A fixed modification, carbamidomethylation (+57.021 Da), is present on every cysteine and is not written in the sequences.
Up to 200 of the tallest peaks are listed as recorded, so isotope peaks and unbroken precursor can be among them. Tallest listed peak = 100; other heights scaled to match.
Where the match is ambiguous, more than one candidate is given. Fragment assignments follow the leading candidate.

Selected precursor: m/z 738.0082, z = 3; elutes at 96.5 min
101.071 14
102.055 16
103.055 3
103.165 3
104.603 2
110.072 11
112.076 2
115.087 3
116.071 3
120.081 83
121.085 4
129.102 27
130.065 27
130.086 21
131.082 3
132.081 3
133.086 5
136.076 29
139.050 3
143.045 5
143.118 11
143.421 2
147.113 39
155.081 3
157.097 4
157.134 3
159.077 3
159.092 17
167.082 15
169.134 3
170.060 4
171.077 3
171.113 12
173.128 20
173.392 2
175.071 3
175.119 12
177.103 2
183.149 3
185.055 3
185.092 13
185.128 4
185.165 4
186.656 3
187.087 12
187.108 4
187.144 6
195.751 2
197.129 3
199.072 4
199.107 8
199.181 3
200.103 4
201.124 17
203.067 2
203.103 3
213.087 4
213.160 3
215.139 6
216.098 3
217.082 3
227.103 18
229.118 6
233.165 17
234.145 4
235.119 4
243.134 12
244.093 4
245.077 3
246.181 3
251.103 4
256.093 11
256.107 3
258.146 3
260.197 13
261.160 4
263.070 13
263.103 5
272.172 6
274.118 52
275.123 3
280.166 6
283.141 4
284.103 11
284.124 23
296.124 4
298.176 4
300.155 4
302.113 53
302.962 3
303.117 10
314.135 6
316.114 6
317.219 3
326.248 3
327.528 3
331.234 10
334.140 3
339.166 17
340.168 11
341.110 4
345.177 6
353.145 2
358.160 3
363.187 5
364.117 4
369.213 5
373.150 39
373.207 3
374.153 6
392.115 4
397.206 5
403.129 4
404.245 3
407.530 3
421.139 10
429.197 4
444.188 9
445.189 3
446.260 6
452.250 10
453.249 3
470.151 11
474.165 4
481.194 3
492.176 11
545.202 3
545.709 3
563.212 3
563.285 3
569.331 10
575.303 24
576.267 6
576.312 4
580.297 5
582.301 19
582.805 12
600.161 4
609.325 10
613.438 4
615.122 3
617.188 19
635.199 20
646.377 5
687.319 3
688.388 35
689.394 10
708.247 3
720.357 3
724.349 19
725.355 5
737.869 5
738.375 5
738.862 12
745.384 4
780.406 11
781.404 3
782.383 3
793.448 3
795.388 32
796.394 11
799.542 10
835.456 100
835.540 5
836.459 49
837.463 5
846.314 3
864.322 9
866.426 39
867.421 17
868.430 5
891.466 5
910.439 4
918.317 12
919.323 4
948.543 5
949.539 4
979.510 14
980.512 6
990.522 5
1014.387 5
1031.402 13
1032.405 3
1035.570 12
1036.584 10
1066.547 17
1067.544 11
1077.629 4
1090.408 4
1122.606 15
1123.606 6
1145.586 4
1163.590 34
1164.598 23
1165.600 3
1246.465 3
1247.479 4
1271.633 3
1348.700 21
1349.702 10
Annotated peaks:
835.456 → y7
120.081 → immonium F
302.113 → b2
274.118 → a2
836.459 → y7 M+1
373.150 → b3
147.113 → y1
688.388 → y6
129.102 → y1-H2O
575.303 → y5
130.086 → y1-NH3
1348.700 → y12
173.128 → SI-CO internal
227.103 → PE internal
159.092 → immonium W
233.165 → IF-CO internal
201.124 → SI internal
102.055 → immonium E
1122.606 → y10
263.070 → M[Oxidation]D internal
185.092 → DP-CO internal
260.197 → y2
243.134 → IE internal
1035.570 → y9
284.103 → b2-H2O
303.117 → b2 M+1
689.394 → y6 M+1
1349.702 → y12 M+1
331.234 → y3
421.139 → GTM[Oxidation]D internal
444.188 → b4
864.322 → b8
199.107 → PE-CO internal
446.260 → y4
316.114 → EDA internal
374.153 → b3 M+1
314.135 → PES internal
215.139 → IE-CO internal
1123.606 → y10 M+1
837.463 → y7 M+2
948.543 → y8
429.197 → IEDA internal
576.312 → y5 M+1
261.160 → IF internal
1247.479 → b12-H2O M+1
185.128 → AI internal
121.085 → immonium F M+1
199.072 → ES-H2O internal
200.103 → AAG internal
213.087 → DP internal
949.539 → y8 M+1
1090.408 → b10
364.117 → TM[Oxidation]D internal
296.124 → PES-H2O internal
300.155 → DAI internal
217.082 → ES internal
159.077 → GT internal
175.071 → SS internal
445.189 → b4 M+1
1246.465 → b12-H2O
245.077 → ED internal
131.082 → GT-CO internal
275.123 → a2 M+1
846.314 → b8-H2O
157.134 → AI-CO internal
358.160 → IED internal
Peptide matches:
#1 DWAAGTM[Oxidation]DPESSIFIEDAIK 99%
PTMs: oxidation on M7
Bonds covered: 14 of 19
Organism: Homo sapiens
Measured neutral mass: 2211.003 Da

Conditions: The sample derives from Homo sapiens. Fragment ions were generated by HCD.